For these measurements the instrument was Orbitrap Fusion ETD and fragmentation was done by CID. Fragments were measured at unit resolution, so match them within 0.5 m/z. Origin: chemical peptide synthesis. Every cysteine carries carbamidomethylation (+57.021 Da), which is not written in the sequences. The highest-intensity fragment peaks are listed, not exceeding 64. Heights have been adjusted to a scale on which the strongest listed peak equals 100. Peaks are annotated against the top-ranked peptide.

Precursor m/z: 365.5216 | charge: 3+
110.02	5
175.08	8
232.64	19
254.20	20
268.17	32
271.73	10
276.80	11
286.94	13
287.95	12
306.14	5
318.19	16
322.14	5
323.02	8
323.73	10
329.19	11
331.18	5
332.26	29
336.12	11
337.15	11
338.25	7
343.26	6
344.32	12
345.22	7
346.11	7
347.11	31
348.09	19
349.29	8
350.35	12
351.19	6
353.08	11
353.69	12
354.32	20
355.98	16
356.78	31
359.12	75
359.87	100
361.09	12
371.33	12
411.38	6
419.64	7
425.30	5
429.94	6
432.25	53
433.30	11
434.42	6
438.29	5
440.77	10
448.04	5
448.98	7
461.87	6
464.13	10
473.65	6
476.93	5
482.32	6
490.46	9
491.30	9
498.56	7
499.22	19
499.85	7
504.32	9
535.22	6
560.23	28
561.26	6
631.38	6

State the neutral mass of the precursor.
The value is 1093.543 Da, the product of (m/z − 1.00728) and 3.

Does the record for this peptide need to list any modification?
No modification to report.

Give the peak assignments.
  175.08 y1
  432.25 y3
  560.23 y4
  631.38 y5
  499.22 y8++
  336.12 b3
  464.13 b4
  232.64 b4++
  535.22 b5
  268.17 b5++
  332.26 b6++
  318.19 b3-H2O
  359.87 prec-H2O+++
  110.02 H immonium
  433.30 y3 M+1
  561.26 y4 M+1

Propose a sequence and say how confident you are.
PTHQAQAWR (confident, 99%)

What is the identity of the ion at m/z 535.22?
You are looking at b5 at m/z 535.22, which corresponds to the first 5 residues (PTHQA), charge 1+.

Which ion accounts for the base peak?
That's prec-H2O+++ at m/z 359.87, in other words the whole peptide after loss of water.

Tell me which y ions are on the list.
y1, y3, y4, y5 and y8.